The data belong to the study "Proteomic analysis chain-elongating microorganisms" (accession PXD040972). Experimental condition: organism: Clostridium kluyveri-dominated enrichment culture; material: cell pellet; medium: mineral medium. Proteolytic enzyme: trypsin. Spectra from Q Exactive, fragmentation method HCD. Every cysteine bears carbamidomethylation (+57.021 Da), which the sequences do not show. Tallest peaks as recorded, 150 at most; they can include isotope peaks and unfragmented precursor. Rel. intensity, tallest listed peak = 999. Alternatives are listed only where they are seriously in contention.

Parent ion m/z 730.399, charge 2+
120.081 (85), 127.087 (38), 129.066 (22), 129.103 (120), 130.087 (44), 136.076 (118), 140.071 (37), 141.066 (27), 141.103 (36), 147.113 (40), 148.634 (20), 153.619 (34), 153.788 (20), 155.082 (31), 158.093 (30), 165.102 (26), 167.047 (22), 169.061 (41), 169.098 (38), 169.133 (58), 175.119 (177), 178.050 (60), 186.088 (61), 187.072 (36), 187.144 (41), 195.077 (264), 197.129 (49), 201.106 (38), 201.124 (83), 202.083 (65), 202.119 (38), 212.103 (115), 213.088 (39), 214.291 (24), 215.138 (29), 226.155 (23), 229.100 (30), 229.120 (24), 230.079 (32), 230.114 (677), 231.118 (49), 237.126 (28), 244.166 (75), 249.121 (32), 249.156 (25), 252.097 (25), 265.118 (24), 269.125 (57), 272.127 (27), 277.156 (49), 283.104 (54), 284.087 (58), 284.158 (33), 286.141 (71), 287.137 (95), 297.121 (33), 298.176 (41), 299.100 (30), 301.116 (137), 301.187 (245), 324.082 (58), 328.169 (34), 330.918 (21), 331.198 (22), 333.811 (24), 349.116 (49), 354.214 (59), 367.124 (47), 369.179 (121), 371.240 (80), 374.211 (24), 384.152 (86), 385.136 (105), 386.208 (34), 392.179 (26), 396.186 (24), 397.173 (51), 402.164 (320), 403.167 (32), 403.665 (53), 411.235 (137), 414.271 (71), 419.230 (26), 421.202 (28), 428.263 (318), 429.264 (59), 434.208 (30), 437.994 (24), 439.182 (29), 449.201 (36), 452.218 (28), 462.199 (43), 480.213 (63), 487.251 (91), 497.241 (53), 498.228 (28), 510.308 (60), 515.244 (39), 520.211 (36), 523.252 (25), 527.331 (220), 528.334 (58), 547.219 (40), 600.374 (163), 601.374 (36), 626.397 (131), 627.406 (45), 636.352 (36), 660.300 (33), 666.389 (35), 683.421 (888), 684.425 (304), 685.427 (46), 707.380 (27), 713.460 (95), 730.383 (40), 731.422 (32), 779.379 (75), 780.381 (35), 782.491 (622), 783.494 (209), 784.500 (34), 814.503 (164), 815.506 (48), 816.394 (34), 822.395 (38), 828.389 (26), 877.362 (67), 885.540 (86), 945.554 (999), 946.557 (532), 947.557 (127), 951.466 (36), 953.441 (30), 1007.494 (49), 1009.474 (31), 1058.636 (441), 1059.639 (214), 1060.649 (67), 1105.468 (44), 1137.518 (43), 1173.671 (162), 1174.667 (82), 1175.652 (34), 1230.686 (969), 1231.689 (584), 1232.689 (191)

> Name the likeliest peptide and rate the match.
TQGDIYVGVVGPVR
Conf.: 0.99

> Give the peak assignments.
175.119 → y1 +R
371.240 → y3 +PV
428.263 → y4 +G
527.331 → y5 +V
626.397 → y6 +V
683.421 → y7 +G
782.491 → y8 +V
945.554 → y9 +Y
1058.636 → y10 +I
1173.671 → y11 +D
1230.686 → y12 +G
230.114 → b2 +TQ
287.137 → b3 +G
402.164 → b4 +D
515.244 → b5 +I
158.093 → y1-17
354.214 → y3-17
411.235 → y4-17
510.308 → y5-17
666.389 → y7-17
212.103 → b2-18
213.088 → b2-17
269.125 → b3-18
384.152 → b4-18
385.136 → b4-17
497.241 → b5-18
660.300 → b6-18
816.394 → b8-18
202.119 → a2
487.251 → a5
127.087 → int(GP-28)
155.082 → int(GP)
169.133 → int(PV-28)
186.088 → int(QG)
197.129 → int(PV)
201.124 → int(DI-28)
229.120 → int(DI)
277.156 → int(IY)
286.141 → int(GDI)
301.116 → int(QGD)
419.230 → int(YVGV)
449.201 → int(GDIY)
136.076 → immonium Y
231.118 → b2+i
403.167 → b4+i
429.264 → y4+i
528.334 → y5+i
684.425 → y7+i
685.427 → y7+2i
783.494 → y8+i
784.500 → y8+2i
946.557 → y9+i
947.557 → y9+2i
1059.639 → y10+i
1060.649 → y10+2i
1174.667 → y11+i
1231.689 → y12+i
1232.689 → y12+2i